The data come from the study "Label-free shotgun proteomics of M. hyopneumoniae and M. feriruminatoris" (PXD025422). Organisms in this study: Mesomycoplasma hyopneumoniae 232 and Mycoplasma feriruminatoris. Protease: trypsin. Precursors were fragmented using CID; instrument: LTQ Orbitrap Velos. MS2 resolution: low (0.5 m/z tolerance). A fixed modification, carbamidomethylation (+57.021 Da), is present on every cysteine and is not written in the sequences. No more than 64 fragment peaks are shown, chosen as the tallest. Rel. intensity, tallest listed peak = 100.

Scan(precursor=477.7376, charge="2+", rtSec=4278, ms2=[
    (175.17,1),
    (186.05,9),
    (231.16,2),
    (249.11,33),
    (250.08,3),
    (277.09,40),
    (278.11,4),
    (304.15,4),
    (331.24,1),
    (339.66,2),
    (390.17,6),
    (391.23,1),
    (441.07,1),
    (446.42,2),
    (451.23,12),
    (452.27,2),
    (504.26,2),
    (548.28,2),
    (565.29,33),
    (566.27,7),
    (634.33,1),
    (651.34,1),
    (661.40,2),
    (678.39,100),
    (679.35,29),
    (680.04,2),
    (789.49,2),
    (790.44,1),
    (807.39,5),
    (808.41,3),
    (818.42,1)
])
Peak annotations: {"678.39": "y5", "277.09": "b2", "565.29": "y4", "249.11": "a2", "679.35": "y5 13C", "451.23": "y3", "566.27": "y4 13C", "390.17": "b3", "807.39": "y6", "304.15": "y2", "808.41": "y6 13C", "661.40": "y5-NH3", "339.66": "y5^2", "452.27": "y3 13C", "504.26": "b4", "175.17": "y1", "651.34": "b5", "391.23": "b3 13C"}
Top candidate: FELNFER
Match confidence: very strong, 99%
PTMs: none; Elemental formula: C44H63N11O13; Share of listed intensity explained: 90%; Backbone bonds with an ion: 6 of 6; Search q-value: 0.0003; Organism: Mesomycoplasma hyopneumoniae